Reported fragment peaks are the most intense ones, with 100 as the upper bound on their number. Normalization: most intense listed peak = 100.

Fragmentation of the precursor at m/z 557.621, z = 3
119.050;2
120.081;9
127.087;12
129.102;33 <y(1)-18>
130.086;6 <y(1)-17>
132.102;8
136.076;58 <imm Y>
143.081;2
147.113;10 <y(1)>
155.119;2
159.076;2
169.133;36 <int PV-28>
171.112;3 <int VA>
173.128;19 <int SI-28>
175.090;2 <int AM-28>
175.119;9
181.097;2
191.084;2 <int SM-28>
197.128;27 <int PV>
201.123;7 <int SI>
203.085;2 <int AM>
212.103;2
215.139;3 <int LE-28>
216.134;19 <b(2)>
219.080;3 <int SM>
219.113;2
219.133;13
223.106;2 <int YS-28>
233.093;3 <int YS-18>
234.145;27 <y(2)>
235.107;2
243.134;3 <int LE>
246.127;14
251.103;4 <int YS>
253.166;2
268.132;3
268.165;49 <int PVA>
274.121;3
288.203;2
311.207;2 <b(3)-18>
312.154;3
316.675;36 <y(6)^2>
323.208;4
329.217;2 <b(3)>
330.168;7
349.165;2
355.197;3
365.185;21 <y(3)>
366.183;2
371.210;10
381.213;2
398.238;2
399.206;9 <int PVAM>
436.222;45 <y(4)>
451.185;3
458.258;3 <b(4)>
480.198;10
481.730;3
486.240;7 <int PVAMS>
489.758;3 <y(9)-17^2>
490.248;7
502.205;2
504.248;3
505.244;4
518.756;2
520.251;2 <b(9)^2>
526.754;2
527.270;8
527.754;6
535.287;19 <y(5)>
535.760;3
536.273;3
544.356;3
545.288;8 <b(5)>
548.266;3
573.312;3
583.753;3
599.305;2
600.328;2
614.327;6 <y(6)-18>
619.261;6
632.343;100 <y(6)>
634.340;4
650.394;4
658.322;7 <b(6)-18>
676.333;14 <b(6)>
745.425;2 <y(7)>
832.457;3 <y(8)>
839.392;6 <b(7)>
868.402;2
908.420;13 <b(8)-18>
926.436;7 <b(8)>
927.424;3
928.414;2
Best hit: SKLESMYSIPVAMSK
Estimated confidence: confident
Mods: none | Explained intensity: 74% | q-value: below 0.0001 | Protein: Uncharacterized protein (DPMN_060103, A0A9D4HFJ8) | Protein positions: 12-26 | Protein's organism: Dreissena polymorpha | Observed mass: 1669.841 Da | Order not shown by the fragments: S1-K2

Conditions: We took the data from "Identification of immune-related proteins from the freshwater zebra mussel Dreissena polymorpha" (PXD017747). In terms of species, the sample is from Dreissena polymorpha. Proteolysis: trypsin. Instrument = Q Exactive HF.